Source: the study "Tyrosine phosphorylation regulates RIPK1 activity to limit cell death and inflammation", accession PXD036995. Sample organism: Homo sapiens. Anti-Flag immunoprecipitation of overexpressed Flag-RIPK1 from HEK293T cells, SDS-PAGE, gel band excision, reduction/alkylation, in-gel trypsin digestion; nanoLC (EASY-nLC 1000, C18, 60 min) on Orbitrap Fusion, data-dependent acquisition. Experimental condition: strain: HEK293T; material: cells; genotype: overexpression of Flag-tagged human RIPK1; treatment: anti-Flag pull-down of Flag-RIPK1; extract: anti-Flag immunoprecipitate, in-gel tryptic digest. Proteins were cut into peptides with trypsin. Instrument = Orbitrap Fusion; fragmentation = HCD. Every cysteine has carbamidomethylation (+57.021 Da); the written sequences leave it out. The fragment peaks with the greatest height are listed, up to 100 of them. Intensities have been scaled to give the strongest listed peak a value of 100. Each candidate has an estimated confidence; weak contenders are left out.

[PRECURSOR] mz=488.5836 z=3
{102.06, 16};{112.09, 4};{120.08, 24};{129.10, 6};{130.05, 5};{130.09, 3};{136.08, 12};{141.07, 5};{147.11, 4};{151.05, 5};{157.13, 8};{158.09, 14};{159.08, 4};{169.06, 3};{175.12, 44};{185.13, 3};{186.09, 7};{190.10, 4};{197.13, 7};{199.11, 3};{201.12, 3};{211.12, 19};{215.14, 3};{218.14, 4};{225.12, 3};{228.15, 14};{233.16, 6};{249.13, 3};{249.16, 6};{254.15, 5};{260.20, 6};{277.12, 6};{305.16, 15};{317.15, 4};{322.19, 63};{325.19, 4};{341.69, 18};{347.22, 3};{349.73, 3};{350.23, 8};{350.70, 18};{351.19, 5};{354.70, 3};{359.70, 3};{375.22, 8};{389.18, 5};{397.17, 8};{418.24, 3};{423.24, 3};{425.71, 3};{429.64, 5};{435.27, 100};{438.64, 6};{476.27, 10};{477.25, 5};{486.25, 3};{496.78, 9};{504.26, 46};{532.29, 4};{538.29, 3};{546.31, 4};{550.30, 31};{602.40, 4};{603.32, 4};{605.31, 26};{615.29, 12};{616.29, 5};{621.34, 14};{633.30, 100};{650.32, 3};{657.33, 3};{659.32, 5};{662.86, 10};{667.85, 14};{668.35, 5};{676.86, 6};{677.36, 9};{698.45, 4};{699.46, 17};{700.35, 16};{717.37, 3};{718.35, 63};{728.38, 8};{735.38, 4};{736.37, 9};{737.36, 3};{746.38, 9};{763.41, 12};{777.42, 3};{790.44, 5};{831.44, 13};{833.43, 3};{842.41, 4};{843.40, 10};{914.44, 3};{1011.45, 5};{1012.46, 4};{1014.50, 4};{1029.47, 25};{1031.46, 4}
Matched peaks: {"y(1)": 175.12, "y(2)": 322.19, "y(3)": 435.27, "y(3) 2+": 218.14, "y(4)": 550.30, "y(5)": 621.34, "y(6)": 718.35, "y(7)": 831.44, "b(2)": 228.15, "b(3)": 375.22, "b(4)": 504.26, "b(5)": 633.30, "b(5) 2+": 317.15, "b(6)": 746.38, "b(7)": 843.40, "b(8)": 914.44, "b(9)": 1029.47, "y(1)-NH3": 158.09, "y(2)-NH3": 305.16, "y(3)-NH3": 418.24, "y(4)-H2O": 532.29, "y(5)-H2O": 603.32, "y(6)-H2O": 700.35, "b(2)-NH3": 211.12, "b(4)-H2O": 486.25, "b(5)-H2O": 615.29, "b(6)-H2O": 728.38, "a(3)": 347.22, "a(5)": 605.31, "int. N(-nh3)A-CO": 141.07, "int. N(-nh3)A": 169.06, "int. FE-CO": 249.13, "int. FE": 277.12, "int. LN(-nh3)AD": 397.17, "E immonium": 102.06, "R-NH3 immonium": 112.09, "F immonium": 120.08}
Peptide: ARFEELN(-nh3)ADLFR
Estimated confidence: 75%